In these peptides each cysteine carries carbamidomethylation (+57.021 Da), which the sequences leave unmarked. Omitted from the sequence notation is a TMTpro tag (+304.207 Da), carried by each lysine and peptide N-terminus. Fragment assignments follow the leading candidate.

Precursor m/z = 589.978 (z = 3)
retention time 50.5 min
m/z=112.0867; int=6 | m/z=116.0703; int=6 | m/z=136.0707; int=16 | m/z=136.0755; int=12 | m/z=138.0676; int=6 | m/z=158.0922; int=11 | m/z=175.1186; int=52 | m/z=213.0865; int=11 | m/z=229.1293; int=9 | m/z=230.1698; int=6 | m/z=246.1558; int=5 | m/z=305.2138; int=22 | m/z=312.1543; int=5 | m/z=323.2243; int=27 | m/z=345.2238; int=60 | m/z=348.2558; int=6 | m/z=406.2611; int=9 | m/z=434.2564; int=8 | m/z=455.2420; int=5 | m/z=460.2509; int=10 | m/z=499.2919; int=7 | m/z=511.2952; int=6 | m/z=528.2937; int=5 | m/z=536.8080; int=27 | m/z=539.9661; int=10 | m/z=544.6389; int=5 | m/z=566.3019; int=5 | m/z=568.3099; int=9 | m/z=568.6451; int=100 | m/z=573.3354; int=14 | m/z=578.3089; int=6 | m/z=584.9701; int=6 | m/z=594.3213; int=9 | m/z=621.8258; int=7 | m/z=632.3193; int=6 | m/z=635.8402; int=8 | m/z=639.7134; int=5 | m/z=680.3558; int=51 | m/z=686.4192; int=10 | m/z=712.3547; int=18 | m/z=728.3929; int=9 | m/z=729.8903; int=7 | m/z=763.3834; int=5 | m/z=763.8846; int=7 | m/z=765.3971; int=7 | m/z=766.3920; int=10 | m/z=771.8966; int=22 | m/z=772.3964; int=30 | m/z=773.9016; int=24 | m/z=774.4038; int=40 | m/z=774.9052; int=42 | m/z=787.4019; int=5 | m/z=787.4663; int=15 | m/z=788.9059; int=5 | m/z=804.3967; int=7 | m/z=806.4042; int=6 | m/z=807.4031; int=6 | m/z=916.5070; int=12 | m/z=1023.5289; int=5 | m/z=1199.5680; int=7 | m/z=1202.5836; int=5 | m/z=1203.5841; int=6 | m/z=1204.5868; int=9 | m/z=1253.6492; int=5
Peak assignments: 175.1186 [y1 +R] | 246.1558 [y2 +A] | 345.2238 [y3 +V] | 460.2509 [y4 +D] | 573.3354 [y5 +I] | 686.4192 [y6 +L] | 787.4663 [y7 +T] | 916.5070 [y8 +E] | 536.8080 [y9²⁺ +R] | 594.3213 [y10²⁺ +D] | 434.2564 [b1 +E] | 712.3547 [b9²⁺] | 158.0922 [y1-NH3] | 229.1293 [y2-NH3] | 528.2937 [y9-NH3²⁺] | 632.3193 [b3-CH4SO] | 406.2611 [a1] | 568.6451 [precursor-CH4SO³⁺] | 112.0867 [imm(R-NH3)] | 305.2138 [whole tag]
Peptide: EM(ox)DRETLIDVAR
Est. probability: 99%
Formula: C67[13C]7H127N19[15N]2O26S | Calculated mass: 1766.9157 Da | Matched intensity: 45% | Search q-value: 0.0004 | Protein match: T-complex protein 1 subunit zeta (CCT6A, P40227) | Protein positions: 142-153 | Stretches of unproven order: none

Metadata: The sample was taken from Homo sapiens. Proteins were subjected to digestion with trypsin. Note that the data were acquired on Orbitrap Exploris 480 with HCD fragmentation.